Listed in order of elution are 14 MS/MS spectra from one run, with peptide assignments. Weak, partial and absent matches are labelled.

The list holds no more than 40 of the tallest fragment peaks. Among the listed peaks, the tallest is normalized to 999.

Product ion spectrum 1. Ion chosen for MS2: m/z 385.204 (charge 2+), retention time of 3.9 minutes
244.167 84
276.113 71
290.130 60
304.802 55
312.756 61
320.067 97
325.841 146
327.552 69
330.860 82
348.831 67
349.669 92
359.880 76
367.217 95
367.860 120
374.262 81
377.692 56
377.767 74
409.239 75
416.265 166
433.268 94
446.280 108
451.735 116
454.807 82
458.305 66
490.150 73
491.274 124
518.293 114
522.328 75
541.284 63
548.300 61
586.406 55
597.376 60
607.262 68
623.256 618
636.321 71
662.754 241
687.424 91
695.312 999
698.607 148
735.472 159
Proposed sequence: no reliable match
Neutral mass: 768.393 Da

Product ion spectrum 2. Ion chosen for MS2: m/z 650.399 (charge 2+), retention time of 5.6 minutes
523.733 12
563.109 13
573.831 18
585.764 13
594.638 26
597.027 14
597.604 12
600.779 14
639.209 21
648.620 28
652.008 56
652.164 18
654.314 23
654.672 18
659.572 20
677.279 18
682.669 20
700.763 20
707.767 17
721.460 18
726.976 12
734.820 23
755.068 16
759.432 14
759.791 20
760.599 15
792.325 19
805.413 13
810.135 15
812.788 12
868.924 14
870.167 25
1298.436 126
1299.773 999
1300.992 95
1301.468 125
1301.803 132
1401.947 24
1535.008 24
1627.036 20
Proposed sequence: no peptide assigned
Neutral mass: 1298.783 Da

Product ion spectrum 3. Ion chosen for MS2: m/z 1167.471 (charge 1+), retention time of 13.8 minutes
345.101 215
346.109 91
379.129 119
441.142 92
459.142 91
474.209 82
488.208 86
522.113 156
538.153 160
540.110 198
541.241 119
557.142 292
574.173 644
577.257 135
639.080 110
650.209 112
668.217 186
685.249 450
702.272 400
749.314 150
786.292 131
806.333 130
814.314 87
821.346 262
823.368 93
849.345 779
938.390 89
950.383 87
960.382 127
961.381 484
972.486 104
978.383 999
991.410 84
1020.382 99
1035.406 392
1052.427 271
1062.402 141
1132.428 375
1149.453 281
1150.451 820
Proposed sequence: DNDNDKFEGN
Confidence: secure, 99%
Protein: Fibrinogen gamma chain (FGG, P02679) | Position in protein: 342-351 | Organism: Homo sapiens | Neutral mass: 1166.464 Da
Ion assignments: 823.368 is y7, 938.390 is y8 +D, 1052.427 is y9 +N, 345.101 is b3 +DND, 459.142 is b4 +N, 574.173 is b5 +D, 702.272 is b6 +K, 849.345 is b7 +F, 978.383 is b8 +E, 1035.406 is b9 +G, 577.257 is y5-NH3, 806.333 is y7-NH3, 557.142 is b5-NH3, 685.249 is b6-NH3, 960.382 is b8-H2O, 961.381 is b8-NH3, 821.346 is a7, 950.383 is a8, 1149.453 is parent-H2O, 1150.451 is parent-NH3, 346.109 is b3 isotope

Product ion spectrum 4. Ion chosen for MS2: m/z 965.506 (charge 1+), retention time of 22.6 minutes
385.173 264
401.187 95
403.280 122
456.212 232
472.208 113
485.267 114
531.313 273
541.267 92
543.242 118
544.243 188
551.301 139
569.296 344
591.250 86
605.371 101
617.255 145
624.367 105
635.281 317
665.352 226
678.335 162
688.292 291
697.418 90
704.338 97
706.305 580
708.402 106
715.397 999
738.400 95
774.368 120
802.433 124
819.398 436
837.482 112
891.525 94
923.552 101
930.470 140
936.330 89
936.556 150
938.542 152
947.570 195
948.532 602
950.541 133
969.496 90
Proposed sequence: YSPSEAALK
Confidence: probable, 95%
Protein: Mucin-20 (MUC20, Q8N307) | Position in protein: 574-582 | Organism: Homo sapiens | Neutral mass: 964.499 Da
Ion assignments: 531.313 is y5, 715.397 is y7 +PS, 802.433 is y8 +S, 635.281 is b6, 706.305 is b7 +A, 819.398 is b8 +L, 617.255 is b6-H2O, 688.292 is b7-H2O, 385.173 is int. PSEA, 456.212 is int. PSEAA, 569.296 is int. PSEAAL

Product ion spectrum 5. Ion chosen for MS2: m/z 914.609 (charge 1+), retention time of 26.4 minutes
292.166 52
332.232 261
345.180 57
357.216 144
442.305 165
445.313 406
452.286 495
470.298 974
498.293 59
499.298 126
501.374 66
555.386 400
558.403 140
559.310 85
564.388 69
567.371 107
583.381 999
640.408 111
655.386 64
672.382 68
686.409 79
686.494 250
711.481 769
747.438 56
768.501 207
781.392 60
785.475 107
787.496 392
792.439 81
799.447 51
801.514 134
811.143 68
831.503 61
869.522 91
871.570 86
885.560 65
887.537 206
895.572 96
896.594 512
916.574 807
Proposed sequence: LDKLLKGK
Confidence: secure, 98%
Protein: Desmoplakin (DSP, P15924) | Position in protein: 1991-1998 | Organism: Homo sapiens | Neutral mass: 913.602 Da
Ion assignments: 332.232 is y3 +KGK, 445.313 is y4 +L, 558.403 is y5 +L, 686.494 is y6 +K, 801.514 is y7 +D, 357.216 is b3 +LDK, 470.298 is b4 +L, 583.381 is b5 +L, 711.481 is b6 +K, 768.501 is b7 +G, 452.286 is b4-H2O, 442.305 is a4, 555.386 is a5, 896.594 is parent-H2O

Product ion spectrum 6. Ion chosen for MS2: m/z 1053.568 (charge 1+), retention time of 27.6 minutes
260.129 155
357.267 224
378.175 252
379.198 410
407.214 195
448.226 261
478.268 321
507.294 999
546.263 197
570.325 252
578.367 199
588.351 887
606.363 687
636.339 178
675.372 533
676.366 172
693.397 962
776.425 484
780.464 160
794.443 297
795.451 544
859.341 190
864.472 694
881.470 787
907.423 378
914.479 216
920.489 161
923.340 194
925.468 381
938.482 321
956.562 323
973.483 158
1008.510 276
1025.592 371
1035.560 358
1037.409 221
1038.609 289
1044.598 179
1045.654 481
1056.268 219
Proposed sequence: KSYKVSTSGP
Confidence: secure, 99%
Protein: Keratin, type II cytoskeletal 8 (KRT8, P05787) | Position in protein: 8-17 | Organism: Homo sapiens | Neutral mass: 1052.561 Da
Ion assignments: 260.129 is y3 +SGP, 675.372 is y7, 925.468 is y9 +SY, 379.198 is b3 +KSY, 507.294 is b4 +K, 606.363 is b5 +V, 693.397 is b6 +S, 794.443 is b7 +T, 881.470 is b8 +S, 938.482 is b9 +G, 588.351 is b5-H2O, 676.366 is b6-NH3, 776.425 is b7-H2O, 920.489 is b9-H2O, 578.367 is a5, 1035.560 is parent-H2O, 478.268 is int. SYKV

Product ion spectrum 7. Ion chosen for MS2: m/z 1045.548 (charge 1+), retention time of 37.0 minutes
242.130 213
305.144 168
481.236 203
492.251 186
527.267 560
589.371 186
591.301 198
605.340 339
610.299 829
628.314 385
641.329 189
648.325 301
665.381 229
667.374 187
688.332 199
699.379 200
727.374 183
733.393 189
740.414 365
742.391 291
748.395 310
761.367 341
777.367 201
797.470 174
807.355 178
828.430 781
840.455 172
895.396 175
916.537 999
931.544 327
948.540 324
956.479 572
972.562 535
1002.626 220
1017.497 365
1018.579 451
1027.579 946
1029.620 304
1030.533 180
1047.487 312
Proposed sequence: HLFETISQA
Confidence: probable, 95%
Protein: Proteasome subunit beta type-3 (PSMB3, P49720) | Position in protein: 162-170 | Organism: Homo sapiens | Neutral mass: 1044.541 Da
Ion assignments: 305.144 is y3 +SQA, 648.325 is y6 +ETI, 527.267 is b4, 628.314 is b5 +T, 828.430 is b7 +IS, 956.479 is b8 +Q, 610.299 is b5-H2O

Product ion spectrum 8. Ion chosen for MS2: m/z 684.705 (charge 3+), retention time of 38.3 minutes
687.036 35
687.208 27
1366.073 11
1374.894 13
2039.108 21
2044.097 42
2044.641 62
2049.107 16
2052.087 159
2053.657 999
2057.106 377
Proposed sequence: none found
Neutral mass: 2051.093 Da

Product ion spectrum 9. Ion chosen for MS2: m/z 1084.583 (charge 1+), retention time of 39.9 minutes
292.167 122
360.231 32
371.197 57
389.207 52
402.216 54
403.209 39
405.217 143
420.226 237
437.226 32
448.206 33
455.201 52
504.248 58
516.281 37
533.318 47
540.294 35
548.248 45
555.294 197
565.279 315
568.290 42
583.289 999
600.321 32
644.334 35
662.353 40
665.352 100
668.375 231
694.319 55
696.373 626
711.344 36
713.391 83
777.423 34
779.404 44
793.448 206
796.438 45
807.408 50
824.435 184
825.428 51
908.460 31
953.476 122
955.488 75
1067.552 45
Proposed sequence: GAYKYIQEL
Confidence: secure, 98%
Protein: Large ribosomal subunit protein eL15 (RPL15, P61313) | Position in protein: 2-10 | Organism: Homo sapiens | Neutral mass: 1083.576 Da
Ion assignments: 389.207 is y3 +QEL, 665.352 is y5 +YI, 793.448 is y6 +K, 420.226 is b4, 583.289 is b5 +Y, 696.373 is b6 +I, 824.435 is b7 +Q, 953.476 is b8 +E, 371.197 is y3-H2O, 402.216 is b4-H2O, 565.279 is b5-H2O, 807.408 is b7-NH3, 555.294 is a5, 668.375 is a6, 796.438 is a7, 1067.552 is parent-NH3, 292.167 is int. YK, 405.217 is int. YIQ, 533.318 is int. KYIQ, 825.428 is b7 isotope

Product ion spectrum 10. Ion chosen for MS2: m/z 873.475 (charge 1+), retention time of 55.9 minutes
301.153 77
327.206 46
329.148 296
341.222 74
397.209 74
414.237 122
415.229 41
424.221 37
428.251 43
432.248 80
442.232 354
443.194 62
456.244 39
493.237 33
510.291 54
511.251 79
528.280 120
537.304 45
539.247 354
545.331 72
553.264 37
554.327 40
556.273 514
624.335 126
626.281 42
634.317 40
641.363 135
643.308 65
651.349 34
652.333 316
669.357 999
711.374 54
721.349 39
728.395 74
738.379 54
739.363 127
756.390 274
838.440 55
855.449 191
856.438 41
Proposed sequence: DGGVINLSV
Confidence: secure, 98%
Protein: Bifunctional 3'-phosphoadenosine 5'-phosphosulfate synthase 1 (PAPSS1, O43252) | Position in protein: 298-306 | Organism: Homo sapiens | Neutral mass: 872.468 Da
Ion assignments: 432.248 is y4, 545.331 is y5 +I, 329.148 is b4, 442.232 is b5 +I, 556.273 is b6 +N, 669.357 is b7 +L, 756.390 is b8 +S, 414.237 is y4-H2O, 424.221 is b5-H2O, 539.247 is b6-NH3, 651.349 is b7-H2O, 652.333 is b7-NH3, 738.379 is b8-H2O, 739.363 is b8-NH3, 301.153 is a4, 528.280 is a6, 641.363 is a7, 728.395 is a8, 855.449 is parent-H2O, 856.438 is parent-NH3, 327.206 is int. VIN, 341.222 is int. INL, 428.251 is int. INLS

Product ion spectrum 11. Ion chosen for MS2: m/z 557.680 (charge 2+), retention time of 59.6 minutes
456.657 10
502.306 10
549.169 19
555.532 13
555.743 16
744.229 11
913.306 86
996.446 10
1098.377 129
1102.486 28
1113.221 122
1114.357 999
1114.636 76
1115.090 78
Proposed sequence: unknown
Neutral mass: 1113.345 Da

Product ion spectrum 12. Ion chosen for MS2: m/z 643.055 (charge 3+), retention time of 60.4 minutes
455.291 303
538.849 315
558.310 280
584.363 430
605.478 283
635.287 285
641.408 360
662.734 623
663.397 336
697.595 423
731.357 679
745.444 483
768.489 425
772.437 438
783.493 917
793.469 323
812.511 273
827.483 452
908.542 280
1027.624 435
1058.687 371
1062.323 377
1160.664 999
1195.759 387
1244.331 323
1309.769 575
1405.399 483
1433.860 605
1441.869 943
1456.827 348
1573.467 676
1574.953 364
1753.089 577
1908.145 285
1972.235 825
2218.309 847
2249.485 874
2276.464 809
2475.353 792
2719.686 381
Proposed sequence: unknown
Neutral mass: 1926.143 Da

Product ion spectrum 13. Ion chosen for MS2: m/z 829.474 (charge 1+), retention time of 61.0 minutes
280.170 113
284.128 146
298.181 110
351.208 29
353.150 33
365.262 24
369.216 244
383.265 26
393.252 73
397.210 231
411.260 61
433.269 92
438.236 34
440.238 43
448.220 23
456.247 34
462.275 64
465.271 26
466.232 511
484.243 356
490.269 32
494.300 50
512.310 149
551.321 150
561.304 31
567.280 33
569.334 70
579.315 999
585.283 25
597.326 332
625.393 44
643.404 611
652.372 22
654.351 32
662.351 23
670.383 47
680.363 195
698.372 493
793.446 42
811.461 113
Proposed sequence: DAPISITL
Confidence: probable, 95%
Protein: Amine oxidase [flavin-containing] A (MAOA, P21397) | Position in protein: 330-337 | Organism: Homo sapiens | Neutral mass: 828.467 Da
Ion assignments: 433.269 is y4, 643.404 is y6 +PI, 284.128 is b3 +DAP, 397.210 is b4 +I, 484.243 is b5 +S, 597.326 is b6 +I, 698.372 is b7 +T, 625.393 is y6-H2O, 466.232 is b5-H2O, 579.315 is b6-H2O, 680.363 is b7-H2O, 369.216 is a4, 456.247 is a5, 569.334 is a6, 670.383 is a7, 811.461 is parent-H2O, 280.170 is int. PIS-H2O, 298.181 is int. PIS, 411.260 is int. PISI, 512.310 is int. PISIT

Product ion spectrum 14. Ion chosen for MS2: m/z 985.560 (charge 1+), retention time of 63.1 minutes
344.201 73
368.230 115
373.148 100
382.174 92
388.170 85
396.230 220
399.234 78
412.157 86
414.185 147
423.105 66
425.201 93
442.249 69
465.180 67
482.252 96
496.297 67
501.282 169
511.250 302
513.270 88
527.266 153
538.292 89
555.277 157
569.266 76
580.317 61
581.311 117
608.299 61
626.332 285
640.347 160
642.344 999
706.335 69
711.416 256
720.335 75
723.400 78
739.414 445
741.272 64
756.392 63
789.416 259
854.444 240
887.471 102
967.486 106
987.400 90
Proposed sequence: VPFPANIDI
Confidence: probable, 90%
Protein: GPN-loop GTPase 1 (GPN1, Q9HCN4) | Position in protein: 62-70 | Organism: Homo sapiens | Neutral mass: 984.553 Da
Ion assignments: 642.344 is y6, 789.416 is y7 +F, 344.201 is b3 +VPF, 626.332 is b6 +PAN, 739.414 is b7 +I, 854.444 is b8 +D, 711.416 is a7, 396.230 is int. PANI, 511.250 is int. PANID, 527.266 is int. PFPAN, 640.347 is int. PFPANI

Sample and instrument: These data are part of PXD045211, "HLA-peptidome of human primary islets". This one is from Homo sapiens. Recorded for this sample: material: pancreatic islets; clinical group: non-diabetic donor; treatment: none (untreated); extract: HLA class I-bound peptides (W6/32 immunoprecipitation). Undigested sample; no protease applied. MS used: timsTOF SCP.